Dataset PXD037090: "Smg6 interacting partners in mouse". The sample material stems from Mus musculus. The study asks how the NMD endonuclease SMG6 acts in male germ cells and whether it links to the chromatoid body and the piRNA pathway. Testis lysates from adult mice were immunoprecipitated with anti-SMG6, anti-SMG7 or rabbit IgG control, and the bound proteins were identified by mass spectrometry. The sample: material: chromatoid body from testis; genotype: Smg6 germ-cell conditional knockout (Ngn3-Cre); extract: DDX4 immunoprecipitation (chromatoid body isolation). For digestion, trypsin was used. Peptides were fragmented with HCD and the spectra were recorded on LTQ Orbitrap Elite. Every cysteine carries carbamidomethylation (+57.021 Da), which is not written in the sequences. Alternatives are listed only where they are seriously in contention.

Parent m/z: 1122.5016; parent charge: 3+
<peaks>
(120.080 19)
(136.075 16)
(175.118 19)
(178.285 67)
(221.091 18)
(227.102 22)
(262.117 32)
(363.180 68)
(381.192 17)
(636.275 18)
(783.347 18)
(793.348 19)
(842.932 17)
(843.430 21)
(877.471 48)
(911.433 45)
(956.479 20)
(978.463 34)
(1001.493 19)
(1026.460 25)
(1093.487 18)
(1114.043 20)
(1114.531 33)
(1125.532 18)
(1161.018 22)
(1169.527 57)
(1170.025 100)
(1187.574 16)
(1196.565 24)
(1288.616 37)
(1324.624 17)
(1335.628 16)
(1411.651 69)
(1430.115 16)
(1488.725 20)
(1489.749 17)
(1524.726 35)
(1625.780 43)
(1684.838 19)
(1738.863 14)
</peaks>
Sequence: GFGFVEFEDPRDADDAVYELDGKELCSER
Certainty: 90%
Other contenders: n/a
PTMs: only the fixed ones
Elemental formula: C146H213N37O53S
Calculated mass: 3364.4830 Da
Mass error: -0.0 ppm
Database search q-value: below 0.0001
Observed mass: 3364.483 Da
Stretches of unproven order: G1-G3, F4-D9, P10-Y18, E19-L20, G22-K23, E24-E28
Peak labels:
m/z 120.080: Imm-F
m/z 136.075: Imm-Y
m/z 175.118: y(1)
m/z 262.117: b(3)
m/z 793.348: y(6)
m/z 978.463: y(8)
m/z 1093.487: y(9)
m/z 1161.018: y(20)-NH3++
m/z 1169.527: y(20)++
m/z 1170.025: y(20)++ isotope
m/z 1335.628: y(11)
Likely co-fragmented peptide: STGNFLTLSQAVDKFSADGMR/2 at m/z 1123.05, with y(3) 363.180, y(6) 636.275, y(7) 783.347, y(8) 911.433, y(9) 1026.460, y(10) 1125.532, y(11) 1196.565, y(12) 1324.624, y(13) 1411.651, y(15) 1625.780, y(16) 1738.863